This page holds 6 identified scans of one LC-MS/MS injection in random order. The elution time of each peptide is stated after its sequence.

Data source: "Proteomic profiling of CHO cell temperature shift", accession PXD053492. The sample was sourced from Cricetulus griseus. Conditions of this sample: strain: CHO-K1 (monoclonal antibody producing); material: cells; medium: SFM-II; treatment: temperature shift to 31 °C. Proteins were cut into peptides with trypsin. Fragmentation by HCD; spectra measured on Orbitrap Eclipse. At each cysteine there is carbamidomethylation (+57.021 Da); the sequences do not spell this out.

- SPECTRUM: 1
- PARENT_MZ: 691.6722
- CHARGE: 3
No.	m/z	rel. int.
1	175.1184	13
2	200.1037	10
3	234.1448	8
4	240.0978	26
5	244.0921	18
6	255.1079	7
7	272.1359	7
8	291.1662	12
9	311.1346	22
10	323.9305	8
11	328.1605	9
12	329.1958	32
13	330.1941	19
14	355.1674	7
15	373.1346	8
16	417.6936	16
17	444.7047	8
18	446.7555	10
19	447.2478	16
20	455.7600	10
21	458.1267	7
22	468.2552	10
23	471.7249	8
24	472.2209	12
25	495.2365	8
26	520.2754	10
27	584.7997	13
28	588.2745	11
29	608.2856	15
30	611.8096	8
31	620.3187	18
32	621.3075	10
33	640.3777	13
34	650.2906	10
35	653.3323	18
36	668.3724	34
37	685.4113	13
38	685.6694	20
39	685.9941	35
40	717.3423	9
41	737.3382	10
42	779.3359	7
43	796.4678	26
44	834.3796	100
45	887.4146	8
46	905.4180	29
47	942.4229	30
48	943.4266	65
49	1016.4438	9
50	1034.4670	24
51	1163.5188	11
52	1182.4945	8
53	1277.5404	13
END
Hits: {"DRPVSLKNEEAPESTEGSK": "99%"}
Fragment assignments: 234.1448 -> y2 | 291.1662 -> y3 | 608.2856 -> y6 | 737.3382 -> y7 | 834.3796 -> y8 | 417.6936 -> y8^2 | 905.4180 -> y9 | 1034.4670 -> y10 | 1163.5188 -> y11 | 1277.5404 -> y12 | 653.3323 -> y18^3 | 272.1359 -> b2 | 468.2552 -> b4 | 668.3724 -> b6 | 796.4678 -> b7 | 455.7600 -> b8^2 | 520.2754 -> b9^2 | 584.7997 -> b10^2 | 620.3187 -> b11^2 | 887.4146 -> y9-18 | 444.7047 -> y9-17^2 | 1016.4438 -> y10-18 | 255.1079 -> b2-17 | 446.7555 -> b8-18^2 | 447.2478 -> b8-17^2 | 611.8096 -> b11-17^2 | 640.3777 -> a6 | 685.6694 -> precursor-18^3 | 685.9941 -> precursor-17^3 | 244.0921 -> NE internal | 373.1346 -> NEE internal
Eluted at 33.4 min

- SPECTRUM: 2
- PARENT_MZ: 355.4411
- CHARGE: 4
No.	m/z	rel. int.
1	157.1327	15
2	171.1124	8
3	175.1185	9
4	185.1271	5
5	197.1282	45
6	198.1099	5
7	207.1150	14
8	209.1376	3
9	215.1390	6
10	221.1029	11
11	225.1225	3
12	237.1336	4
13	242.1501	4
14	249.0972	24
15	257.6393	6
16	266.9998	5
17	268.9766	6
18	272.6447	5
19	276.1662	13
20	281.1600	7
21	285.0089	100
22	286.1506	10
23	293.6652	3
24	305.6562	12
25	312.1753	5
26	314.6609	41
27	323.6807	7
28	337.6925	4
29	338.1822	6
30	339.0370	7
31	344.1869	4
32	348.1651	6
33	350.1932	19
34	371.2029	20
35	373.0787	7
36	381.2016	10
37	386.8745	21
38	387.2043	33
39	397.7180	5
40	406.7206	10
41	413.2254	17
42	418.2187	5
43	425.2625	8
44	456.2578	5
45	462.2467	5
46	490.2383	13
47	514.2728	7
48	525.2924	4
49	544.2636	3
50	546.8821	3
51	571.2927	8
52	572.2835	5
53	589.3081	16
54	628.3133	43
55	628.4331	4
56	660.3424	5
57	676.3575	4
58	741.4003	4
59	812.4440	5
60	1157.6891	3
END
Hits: {"ELQHVALGGTHTR": "99%"}
Fragment assignments: 175.1185 -> y1 | 276.1662 -> y2 | 413.2254 -> y3 | 207.1150 -> y3^2 | 514.2728 -> y4 | 257.6393 -> y4^2 | 571.2927 -> y5 | 286.1506 -> y5^2 | 628.3133 -> y6 | 314.6609 -> y6^2 | 741.4003 -> y7 | 371.2029 -> y7^2 | 812.4440 -> y8 | 406.7206 -> y8^2 | 456.2578 -> y9^2 | 350.1932 -> y10^3 | 198.1099 -> y3-18^2 | 305.6562 -> y6-18^2 | 397.7180 -> y8-18^2 | 225.1225 -> b2-18 | 490.2383 -> b4-18 | 589.3081 -> b5-18 | 660.3424 -> b6-18 | 215.1390 -> a2 | 157.1327 -> AL-28 internal | 171.1124 -> VA internal | 185.1271 -> AL internal | 209.1376 -> HV-28 internal | 237.1336 -> HV internal | 242.1501 -> LQ internal
Eluted at 29.0 min

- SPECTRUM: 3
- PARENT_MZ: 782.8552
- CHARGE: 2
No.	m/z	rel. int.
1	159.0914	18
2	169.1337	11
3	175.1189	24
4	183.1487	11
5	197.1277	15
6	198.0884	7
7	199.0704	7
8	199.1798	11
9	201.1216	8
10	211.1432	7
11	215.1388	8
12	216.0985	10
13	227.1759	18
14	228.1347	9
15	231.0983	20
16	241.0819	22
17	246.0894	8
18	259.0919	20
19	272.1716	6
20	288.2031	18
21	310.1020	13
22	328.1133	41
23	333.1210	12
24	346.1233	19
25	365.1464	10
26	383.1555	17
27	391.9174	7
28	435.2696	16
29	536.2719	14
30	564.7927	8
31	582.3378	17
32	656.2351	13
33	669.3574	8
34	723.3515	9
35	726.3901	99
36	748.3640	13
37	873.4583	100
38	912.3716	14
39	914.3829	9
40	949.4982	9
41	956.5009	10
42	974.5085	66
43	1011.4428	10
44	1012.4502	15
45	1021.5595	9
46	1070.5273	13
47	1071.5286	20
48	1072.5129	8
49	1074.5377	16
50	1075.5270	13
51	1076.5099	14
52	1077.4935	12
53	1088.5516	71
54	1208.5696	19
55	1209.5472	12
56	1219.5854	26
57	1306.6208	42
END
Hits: {"EESMNTFGSFFLR": "99%"}
Fragment assignments: 175.1189 -> y1 | 288.2031 -> y2 | 435.2696 -> y3 | 582.3378 -> y4 | 726.3901 -> y6 | 873.4583 -> y7 | 974.5085 -> y8 | 1088.5516 -> y9 | 1219.5854 -> y10 | 1306.6208 -> y11 | 259.0919 -> b2 | 346.1233 -> b3 | 956.5009 -> y8-18 | 1071.5286 -> y9-17 | 241.0819 -> b2-18 | 328.1133 -> b3-18 | 231.0983 -> a2 | 198.0884 -> NT-18 internal | 216.0985 -> NT internal | 246.0894 -> MN internal | 333.1210 -> SMN internal
Eluted at 111.8 min

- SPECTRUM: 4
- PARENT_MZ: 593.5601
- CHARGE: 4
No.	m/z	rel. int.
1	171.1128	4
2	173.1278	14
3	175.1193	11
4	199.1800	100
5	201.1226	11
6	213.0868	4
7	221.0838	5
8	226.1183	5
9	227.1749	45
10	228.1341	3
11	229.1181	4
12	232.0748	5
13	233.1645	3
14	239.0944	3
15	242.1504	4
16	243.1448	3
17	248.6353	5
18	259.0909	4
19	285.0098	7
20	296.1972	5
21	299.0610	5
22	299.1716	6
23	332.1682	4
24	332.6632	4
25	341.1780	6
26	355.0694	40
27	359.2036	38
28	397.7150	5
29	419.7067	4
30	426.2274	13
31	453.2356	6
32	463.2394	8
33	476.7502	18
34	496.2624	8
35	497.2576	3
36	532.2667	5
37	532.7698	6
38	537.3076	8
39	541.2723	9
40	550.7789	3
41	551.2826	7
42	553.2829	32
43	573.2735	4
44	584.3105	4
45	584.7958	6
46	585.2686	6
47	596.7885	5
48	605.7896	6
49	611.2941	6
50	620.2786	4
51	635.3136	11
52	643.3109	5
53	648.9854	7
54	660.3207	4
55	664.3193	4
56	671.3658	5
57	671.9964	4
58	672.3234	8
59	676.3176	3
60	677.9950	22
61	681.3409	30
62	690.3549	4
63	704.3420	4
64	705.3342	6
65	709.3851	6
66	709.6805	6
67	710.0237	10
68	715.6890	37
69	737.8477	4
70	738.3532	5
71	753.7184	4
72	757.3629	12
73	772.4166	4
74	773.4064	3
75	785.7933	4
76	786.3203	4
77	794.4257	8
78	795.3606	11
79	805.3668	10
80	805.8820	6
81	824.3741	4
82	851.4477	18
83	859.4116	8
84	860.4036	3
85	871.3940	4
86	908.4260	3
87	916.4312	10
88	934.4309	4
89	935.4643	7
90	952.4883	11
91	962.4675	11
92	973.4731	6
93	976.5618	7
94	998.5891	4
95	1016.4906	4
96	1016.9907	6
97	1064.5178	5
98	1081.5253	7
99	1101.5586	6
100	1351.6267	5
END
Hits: {"LILSLNKDTYEETGLQGHPSR": "99%"}
Fragment assignments: 175.1193 -> y1 | 359.2036 -> y3 | 496.2624 -> y4 | 248.6353 -> y4^2 | 553.2829 -> y5 | 681.3409 -> y6 | 341.1780 -> y6^2 | 794.4257 -> y7 | 397.7150 -> y7^2 | 851.4477 -> y8 | 426.2274 -> y8^2 | 952.4883 -> y9 | 476.7502 -> y9^2 | 541.2723 -> y10^2 | 605.7896 -> y11^2 | 737.8477 -> y13^2 | 795.3606 -> y14^2 | 859.4116 -> y15^2 | 573.2735 -> y15^3 | 916.4312 -> y16^2 | 611.2941 -> y16^3 | 648.9854 -> y17^3 | 1016.4906 -> y18^2 | 677.9950 -> y18^3 | 715.6890 -> y19^3 | 227.1749 -> b2 | 998.5891 -> b9 | 664.3193 -> y6-17 | 332.1682 -> y6-18^2 | 332.6632 -> y6-17^2 | 935.4643 -> y9-17 | 1064.5178 -> y10-17 | 532.2667 -> y10-18^2 | 596.7885 -> y11-18^2 | 199.1800 -> a2 | 171.1128 -> GL internal | 173.1278 -> LS-28 internal | 201.1226 -> LS internal | 228.1341 -> LN internal | 242.1504 -> LQ internal | 243.1448 -> NK internal | 259.0909 -> EE internal | 299.1716 -> GLQ internal | 532.7698 -> y10-18^2 iso1 | 738.3532 -> y13^2 iso1 | 1016.9907 -> y18^2 iso1
Eluted at 69.6 min

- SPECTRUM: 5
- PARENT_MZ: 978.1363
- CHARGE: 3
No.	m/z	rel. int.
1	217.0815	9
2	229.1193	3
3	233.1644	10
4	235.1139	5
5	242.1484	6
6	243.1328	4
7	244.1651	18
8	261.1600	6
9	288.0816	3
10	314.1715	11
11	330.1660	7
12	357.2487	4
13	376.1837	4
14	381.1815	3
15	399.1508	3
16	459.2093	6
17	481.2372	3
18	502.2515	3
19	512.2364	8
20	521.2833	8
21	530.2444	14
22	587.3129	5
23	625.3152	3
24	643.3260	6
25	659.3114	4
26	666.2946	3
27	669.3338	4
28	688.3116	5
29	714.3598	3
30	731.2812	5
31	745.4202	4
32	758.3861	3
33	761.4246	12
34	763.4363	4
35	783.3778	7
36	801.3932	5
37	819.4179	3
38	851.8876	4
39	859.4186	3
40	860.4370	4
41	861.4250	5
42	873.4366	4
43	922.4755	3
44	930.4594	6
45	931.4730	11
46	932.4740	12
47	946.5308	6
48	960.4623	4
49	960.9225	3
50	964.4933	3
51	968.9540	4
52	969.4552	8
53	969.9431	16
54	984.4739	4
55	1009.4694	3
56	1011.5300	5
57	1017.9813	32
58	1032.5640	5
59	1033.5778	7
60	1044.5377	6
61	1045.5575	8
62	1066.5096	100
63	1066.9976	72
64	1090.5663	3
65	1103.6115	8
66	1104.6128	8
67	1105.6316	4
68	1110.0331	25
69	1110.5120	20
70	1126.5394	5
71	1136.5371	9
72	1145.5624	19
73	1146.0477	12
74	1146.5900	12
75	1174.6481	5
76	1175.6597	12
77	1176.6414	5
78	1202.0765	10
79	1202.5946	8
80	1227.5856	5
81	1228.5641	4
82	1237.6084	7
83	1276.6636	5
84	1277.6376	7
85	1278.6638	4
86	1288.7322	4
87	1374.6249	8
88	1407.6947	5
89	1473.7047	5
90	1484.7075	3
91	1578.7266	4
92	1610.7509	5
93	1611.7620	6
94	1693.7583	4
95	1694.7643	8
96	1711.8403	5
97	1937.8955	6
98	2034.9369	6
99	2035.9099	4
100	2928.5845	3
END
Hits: {"SELEAIASPPPETHVFTVEDFDAFQR": "99%"}
Fragment assignments: 521.2833 -> y4 | 783.3778 -> y6 | 1227.5856 -> y10 | 1374.6249 -> y11 | 1473.7047 -> y12 | 1610.7509 -> y13 | 1711.8403 -> y14 | 1937.8955 -> y16 | 969.4552 -> y16^2 | 2034.9369 -> y17 | 1017.9813 -> y17^2 | 1066.5096 -> y18^2 | 1110.0331 -> y19^2 | 1145.5624 -> y20^2 | 1202.0765 -> y21^2 | 1237.6084 -> y22^2 | 217.0815 -> b2 | 330.1660 -> b3 | 459.2093 -> b4 | 530.2444 -> b5 | 643.3260 -> b6 | 714.3598 -> b7 | 801.3932 -> b8 | 1694.7643 -> y14-17 | 960.4623 -> y16-18^2 | 1009.4694 -> y17-17^2 | 1136.5371 -> y20-18^2 | 512.2364 -> b5-18 | 625.3152 -> b6-18 | 502.2515 -> a5 | 229.1193 -> VE internal | 243.1328 -> EL internal | 314.1715 -> LEA internal | 659.3114 -> PPPETH internal | 1611.7620 -> y13 iso1
Eluted at 112.7 min

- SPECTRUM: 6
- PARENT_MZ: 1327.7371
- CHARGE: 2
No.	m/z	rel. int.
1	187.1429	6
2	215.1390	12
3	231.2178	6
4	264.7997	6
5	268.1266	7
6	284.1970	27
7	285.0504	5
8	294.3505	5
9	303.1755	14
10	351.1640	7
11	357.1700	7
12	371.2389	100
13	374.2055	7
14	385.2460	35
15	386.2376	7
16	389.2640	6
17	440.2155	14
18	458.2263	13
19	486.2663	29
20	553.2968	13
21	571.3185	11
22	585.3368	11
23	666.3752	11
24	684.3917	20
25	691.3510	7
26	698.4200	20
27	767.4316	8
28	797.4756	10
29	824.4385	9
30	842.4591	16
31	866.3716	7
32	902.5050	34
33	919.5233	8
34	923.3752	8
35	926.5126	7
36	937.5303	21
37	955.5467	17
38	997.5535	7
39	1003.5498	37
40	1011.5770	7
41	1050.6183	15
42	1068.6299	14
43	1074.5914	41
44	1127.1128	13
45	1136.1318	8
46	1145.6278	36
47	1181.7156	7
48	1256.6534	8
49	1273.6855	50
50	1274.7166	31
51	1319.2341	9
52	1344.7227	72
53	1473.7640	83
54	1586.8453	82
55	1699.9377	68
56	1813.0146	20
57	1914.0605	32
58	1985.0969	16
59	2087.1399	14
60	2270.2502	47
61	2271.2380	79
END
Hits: {"GLLTPSTATLLLEAQAATGFLVDPVR": "99%"}
Fragment assignments: 371.2389 -> y3 | 486.2663 -> y4 | 585.3368 -> y5 | 698.4200 -> y6 | 902.5050 -> y8 | 1003.5498 -> y9 | 1074.5914 -> y10 | 1145.6278 -> y11 | 1273.6855 -> y12 | 1344.7227 -> y13 | 1473.7640 -> y14 | 1586.8453 -> y15 | 1699.9377 -> y16 | 1813.0146 -> y17 | 1914.0605 -> y18 | 1985.0969 -> y19 | 2270.2502 -> y22 | 284.1970 -> b3 | 385.2460 -> b4 | 842.4591 -> b9 | 955.5467 -> b10 | 1068.6299 -> b11 | 1181.7156 -> b12 | 1256.6534 -> y12-17 | 1127.1128 -> y22-17^2 | 824.4385 -> b9-18 | 937.5303 -> b10-18 | 1050.6183 -> b11-18 | 1319.2341 -> precursor-17^2 | 187.1429 -> LT-28 internal | 215.1390 -> LT internal | 458.2263 -> PSTAT internal | 2271.2380 -> y22 iso1
Eluted at 141.0 min